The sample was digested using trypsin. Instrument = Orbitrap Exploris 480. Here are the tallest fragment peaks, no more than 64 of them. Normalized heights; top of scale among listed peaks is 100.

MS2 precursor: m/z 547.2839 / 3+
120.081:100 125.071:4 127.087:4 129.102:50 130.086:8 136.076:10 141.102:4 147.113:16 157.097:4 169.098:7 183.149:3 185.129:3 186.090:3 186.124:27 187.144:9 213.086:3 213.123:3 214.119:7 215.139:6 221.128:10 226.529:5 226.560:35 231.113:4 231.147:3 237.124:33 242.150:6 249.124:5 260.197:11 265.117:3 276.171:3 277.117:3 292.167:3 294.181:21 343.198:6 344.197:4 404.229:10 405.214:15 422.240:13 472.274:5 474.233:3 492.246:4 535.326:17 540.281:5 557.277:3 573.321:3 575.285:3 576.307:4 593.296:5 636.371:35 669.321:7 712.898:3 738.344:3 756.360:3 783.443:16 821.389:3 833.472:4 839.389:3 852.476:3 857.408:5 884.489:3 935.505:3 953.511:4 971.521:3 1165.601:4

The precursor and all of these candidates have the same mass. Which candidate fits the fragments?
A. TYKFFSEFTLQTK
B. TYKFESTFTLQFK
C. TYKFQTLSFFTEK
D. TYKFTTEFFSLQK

TYKFESTFTLQFK (B).

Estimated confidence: 99%
Peak identities: imm(F) at 120.081 | y1-H2O at 129.102 | y1-NH3 at 130.086 | imm(Y) at 136.076 | y1 at 147.113 | internal TL-CO at 187.144 | internal TL at 215.139 | internal TF-CO at 221.128 | internal TF-H2O at 231.113 | a2 at 237.124 | internal LQ at 242.150 | internal TF at 249.124 | b2 at 265.117 | y2-H2O at 276.171 | internal FE at 277.117 | internal YK at 292.167 | y2 at 294.181 | internal TLQ at 343.198 | y3-H2O at 404.229 | y3-NH3 at 405.214 | y3 at 422.240 | internal KFES at 492.246 | y4 at 535.326 | b4 at 540.281 | y5 at 636.371 | b5 at 669.321 | b6-H2O at 738.344 | b6 at 756.360 | y6 at 783.443 | b7-H2O at 839.389 | b7 at 857.408 | y7 at 884.489 | y8-H2O at 953.511 | y8 at 971.521